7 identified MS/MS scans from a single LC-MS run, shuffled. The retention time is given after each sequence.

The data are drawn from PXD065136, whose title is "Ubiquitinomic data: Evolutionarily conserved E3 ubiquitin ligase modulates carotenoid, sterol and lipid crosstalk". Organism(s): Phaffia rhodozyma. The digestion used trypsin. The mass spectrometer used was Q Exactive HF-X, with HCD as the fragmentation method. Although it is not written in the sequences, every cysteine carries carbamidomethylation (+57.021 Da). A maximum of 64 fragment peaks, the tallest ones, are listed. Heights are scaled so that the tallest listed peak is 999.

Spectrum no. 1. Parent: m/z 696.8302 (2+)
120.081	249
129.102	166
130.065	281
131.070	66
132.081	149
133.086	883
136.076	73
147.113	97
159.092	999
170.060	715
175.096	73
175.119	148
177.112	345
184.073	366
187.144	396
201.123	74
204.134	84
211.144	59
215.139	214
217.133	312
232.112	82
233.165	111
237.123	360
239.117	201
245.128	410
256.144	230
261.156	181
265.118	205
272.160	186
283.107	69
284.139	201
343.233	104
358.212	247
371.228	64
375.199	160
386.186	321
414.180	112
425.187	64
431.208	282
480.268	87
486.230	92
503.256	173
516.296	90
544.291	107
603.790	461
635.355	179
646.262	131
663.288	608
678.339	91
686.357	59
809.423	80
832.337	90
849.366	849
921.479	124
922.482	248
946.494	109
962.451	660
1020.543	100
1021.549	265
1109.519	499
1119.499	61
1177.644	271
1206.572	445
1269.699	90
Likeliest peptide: WPFLWCQNGGK [0.99]
Fragment annotation: Imm-F (120.081) | y1-H2O (129.102) | y1 (147.113) | Imm-W (159.092) | y2 (204.134) | int. PF-CO (217.133) | int. PF (245.128) | a2 (256.144) | y3 (261.156) | b2 (284.139) | int. PFL (358.212) | y4 (375.199) | y7++ (425.187) | b3 (431.208) | y5-NH3 (486.230) | y5 (503.256) | a4 (516.296) | b4 (544.291) | y10++ (603.790) | y6-NH3 (646.262) | y6 (663.288) | y7-NH3 (832.337) | y7 (849.366) | y8 (962.451) | y9 (1109.519) | y10 (1206.572)
RT: 87.1 min

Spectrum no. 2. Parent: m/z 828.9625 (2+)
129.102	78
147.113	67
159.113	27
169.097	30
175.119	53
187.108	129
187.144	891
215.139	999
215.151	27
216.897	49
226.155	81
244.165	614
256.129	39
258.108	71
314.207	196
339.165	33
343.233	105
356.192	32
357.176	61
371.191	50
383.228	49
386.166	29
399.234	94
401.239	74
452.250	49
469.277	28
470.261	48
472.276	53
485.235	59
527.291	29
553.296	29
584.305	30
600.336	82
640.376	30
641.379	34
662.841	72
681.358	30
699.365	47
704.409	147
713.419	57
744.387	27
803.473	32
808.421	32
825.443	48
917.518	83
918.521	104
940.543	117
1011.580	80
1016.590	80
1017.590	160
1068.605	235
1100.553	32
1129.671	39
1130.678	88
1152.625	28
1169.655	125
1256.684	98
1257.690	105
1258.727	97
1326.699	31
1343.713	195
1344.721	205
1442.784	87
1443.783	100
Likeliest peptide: TIVSSTGALNLQEVPK [0.99]
Fragment annotation: y1-H2O (129.102) | y1 (147.113) | int. VS-CO (159.113) | int. VS-H2O (169.097) | int. VS (187.108) | a2 (187.144) | b2 (215.139) | y2-H2O (226.155) | y2 (244.165) | int. QE (258.108) | b3 (314.207) | int. QEV-H2O (339.165) | y3 (343.233) | int. NLQ (356.192) | int. QEV (357.176) | int. LQE (371.191) | b4-H2O (383.228) | b4 (401.239) | int. LNLQ (469.277) | b5-H2O (470.261) | y4 (472.276) | int. NLQE (485.235) | y5 (600.336) | b8-H2O (699.365) | y6 (713.419) | y8 (940.543) | y9 (1011.580) | y10 (1068.605) | y11-NH3 (1152.625) | y11 (1169.655) | y12 (1256.684) | y12 M+1 (1257.690) | y13-NH3 (1326.699) | y13 (1343.713) | y13 M+1 (1344.721) | y14 (1442.784) | y14 M+1 (1443.783)
RT: 78.2 min

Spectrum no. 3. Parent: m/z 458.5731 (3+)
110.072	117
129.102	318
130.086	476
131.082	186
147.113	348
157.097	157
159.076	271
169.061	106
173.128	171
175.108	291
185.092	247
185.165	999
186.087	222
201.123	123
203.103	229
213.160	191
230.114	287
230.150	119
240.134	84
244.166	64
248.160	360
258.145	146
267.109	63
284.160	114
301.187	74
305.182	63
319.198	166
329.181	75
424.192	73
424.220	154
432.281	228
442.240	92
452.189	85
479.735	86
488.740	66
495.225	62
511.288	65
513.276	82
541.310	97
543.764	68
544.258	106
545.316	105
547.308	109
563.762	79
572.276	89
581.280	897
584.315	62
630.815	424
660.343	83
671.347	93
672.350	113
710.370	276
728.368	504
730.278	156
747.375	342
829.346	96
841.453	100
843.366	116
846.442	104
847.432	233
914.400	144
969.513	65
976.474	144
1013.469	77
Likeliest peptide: IVGQEHYDIATK [0.99]
Fragment annotation: Imm-H (110.072) | y1-H2O (129.102) | y1-NH3 (130.086) | y1 (147.113) | int. VG (157.097) | a2 (185.165) | int. GQ (186.087) | b2 (213.160) | y2-H2O (230.150) | y2 (248.160) | int. EH (267.109) | y3-H2O (301.187) | y3 (319.198) | y7++ (424.220) | y4 (432.281) | int. GQEH (452.189) | y8-H2O++ (479.735) | y8++ (488.740) | y9-H2O++ (543.764) | y9-NH3++ (544.258) | y5 (547.308) | y10-H2O++ (572.276) | y10++ (581.280) | y11++ (630.815) | y6 (710.370) | y7 (847.432) | y8 (976.474)
Apparently also in the isolation window: TTVTGAIGSAAHASK (3+), giving b2 (203.103) | y3 (305.182) | y4 (442.240) | y5 (513.276) | y6 (584.315) | y7 (671.347) | y8 (728.368) | y9 (841.453) | y11 (969.513)
RT: 34.1 min

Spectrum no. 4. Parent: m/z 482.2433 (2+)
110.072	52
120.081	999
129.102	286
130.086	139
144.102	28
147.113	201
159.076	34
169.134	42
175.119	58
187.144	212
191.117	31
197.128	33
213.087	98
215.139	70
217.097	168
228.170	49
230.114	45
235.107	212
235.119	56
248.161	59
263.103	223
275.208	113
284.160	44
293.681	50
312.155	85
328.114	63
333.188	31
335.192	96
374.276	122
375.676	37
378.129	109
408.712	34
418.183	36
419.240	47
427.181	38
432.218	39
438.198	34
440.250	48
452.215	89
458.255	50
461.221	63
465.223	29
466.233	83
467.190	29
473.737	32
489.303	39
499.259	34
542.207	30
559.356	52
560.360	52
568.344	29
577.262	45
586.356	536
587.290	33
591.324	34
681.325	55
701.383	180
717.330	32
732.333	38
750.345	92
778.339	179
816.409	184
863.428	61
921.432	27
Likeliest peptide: FDDPDVKK [0.99]
Fragment annotation: Imm-F (120.081) | y1-H2O (129.102) | y1-NH3 (130.086) | y1 (147.113) | int. DP (213.087) | int. VK (228.170) | a2 (235.107) | b2 (263.103) | y2 (275.208) | y5++ (293.681) | int. PDV (312.155) | int. DDP (328.114) | y3 (374.276) | b3 (378.129) | y7++ (408.712) | int. DPDV (427.181) | int. PDVK (440.250) | y4 (489.303) | y5-H2O (568.344) | y5 (586.356) | y6 (701.383) | y7 (816.409)
RT: 17.7 min

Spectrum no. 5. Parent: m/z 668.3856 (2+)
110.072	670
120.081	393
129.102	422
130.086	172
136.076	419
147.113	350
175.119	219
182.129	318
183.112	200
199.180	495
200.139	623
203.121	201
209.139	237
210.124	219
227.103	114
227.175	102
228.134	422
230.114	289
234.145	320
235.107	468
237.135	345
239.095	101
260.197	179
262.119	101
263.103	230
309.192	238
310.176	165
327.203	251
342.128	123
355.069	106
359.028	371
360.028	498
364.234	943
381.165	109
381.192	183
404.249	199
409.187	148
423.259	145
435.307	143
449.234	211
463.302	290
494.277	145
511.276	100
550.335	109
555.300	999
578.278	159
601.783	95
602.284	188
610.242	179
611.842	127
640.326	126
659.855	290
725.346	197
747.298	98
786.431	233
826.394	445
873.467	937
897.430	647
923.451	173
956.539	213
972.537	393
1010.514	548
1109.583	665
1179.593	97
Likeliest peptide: ILHVSGPLDAVSK [0.99]
Fragment annotation: Imm-H (110.072) | y1-H2O (129.102) | y1-NH3 (130.086) | y1 (147.113) | a2 (199.180) | b2 (227.175) | y2 (234.145) | b3 (364.234) | y4 (404.249) | a4 (435.307) | b4 (463.302) | b5 (550.335) | y11++ (555.300) | y12++ (611.842) | y8 (786.431) | y9 (873.467) | y10 (972.537)
Apparently also in the isolation window: QVVLATFESSQK (2+), giving b2 (228.134) | b3 (327.203) | y4 (449.234) | y5 (578.278) | y6 (725.346) | y7 (826.394) | y8 (897.430) | y9 (1010.514) | y10 (1109.583)
RT: 62.9 min

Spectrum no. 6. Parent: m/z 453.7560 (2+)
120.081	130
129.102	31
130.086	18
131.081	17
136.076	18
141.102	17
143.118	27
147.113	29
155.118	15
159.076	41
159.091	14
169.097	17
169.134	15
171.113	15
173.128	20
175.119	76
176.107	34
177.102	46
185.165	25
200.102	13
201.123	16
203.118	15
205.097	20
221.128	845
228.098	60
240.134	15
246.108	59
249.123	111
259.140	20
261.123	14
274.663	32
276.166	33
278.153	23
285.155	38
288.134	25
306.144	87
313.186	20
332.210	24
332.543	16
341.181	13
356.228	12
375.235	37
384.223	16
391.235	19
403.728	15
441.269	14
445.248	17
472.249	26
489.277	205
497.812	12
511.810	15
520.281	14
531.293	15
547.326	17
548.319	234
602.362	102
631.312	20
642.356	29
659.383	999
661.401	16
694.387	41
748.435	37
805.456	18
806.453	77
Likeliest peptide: TGSIPYIR [0.99]
Fragment annotation: a2 (131.081) | Imm-Y (136.076) | b2 (159.076) | y1 (175.119) | b3-H2O (228.098) | b3 (246.108) | y4++ (274.663) | b4-H2O (341.181) | y4-NH3 (531.293) | y4 (548.319) | y5 (661.401) | y6 (748.435) | y7 (805.456)
RT: 53.9 min

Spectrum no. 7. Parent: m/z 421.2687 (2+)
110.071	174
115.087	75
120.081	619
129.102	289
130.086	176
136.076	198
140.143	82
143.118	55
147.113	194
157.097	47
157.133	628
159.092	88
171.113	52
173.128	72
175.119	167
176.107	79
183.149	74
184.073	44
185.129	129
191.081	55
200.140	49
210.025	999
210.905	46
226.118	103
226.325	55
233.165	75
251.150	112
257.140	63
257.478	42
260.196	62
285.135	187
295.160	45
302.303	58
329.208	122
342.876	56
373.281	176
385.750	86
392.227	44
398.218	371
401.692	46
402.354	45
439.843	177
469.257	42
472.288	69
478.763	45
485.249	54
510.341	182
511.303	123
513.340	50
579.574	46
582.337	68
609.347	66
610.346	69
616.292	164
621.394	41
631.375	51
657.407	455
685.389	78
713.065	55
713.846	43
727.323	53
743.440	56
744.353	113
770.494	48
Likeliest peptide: ALFHLLK [0.99]
Fragment annotation: Imm-H (110.071) | Imm-F (120.081) | y1-H2O (129.102) | y1-NH3 (130.086) | y1 (147.113) | a2 (157.133) | b2 (185.129) | y2 (260.196) | y5++ (329.208) | y3 (373.281) | y6++ (385.750) | int. LFH (398.218) | b4 (469.257) | y4 (510.341) | int. LFHL (511.303) | b5 (582.337) | y5 (657.407) | y6 (770.494)
RT: 65.5 min